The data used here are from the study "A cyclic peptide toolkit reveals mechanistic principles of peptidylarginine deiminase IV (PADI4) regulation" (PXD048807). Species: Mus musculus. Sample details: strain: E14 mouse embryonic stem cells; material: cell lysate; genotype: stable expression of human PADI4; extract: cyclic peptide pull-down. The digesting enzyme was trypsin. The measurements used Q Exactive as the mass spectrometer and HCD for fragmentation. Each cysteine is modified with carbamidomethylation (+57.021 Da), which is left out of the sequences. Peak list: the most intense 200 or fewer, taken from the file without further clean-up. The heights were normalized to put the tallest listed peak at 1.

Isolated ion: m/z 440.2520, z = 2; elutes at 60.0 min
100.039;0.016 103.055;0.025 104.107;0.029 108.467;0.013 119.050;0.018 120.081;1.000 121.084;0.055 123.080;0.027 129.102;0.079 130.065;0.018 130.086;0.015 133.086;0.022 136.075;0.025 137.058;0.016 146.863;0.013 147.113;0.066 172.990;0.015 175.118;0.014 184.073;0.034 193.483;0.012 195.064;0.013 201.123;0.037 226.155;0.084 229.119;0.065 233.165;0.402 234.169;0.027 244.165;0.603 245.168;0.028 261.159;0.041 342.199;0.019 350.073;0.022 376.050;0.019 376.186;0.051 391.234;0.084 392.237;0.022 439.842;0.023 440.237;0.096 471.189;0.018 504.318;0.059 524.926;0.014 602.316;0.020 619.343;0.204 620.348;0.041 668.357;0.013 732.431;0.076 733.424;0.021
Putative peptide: FLDLFPK
Conf.: near certain
PTMs: none
Precursor mass error: -0.8 ppm
Matched intensity: 85%
Bonds covered: 6 of 6
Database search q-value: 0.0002
Peak identities: imm F (120.081); imm F isotope (121.084); y1-H2O (129.102); y1-NH3 (130.086); y1 (147.113); int LD-CO (201.123); y2-H2O (226.155); int LD (229.119); a2 (233.165); a2 isotope (234.169); y2 (244.165); y2 isotope (245.168); b2 (261.159); int LDL (342.199); b3 (376.186); y3 (391.234); y3 isotope (392.237); y4 (504.318); y5-NH3 (602.316); y5 (619.343); y5 isotope (620.348); y6 (732.431)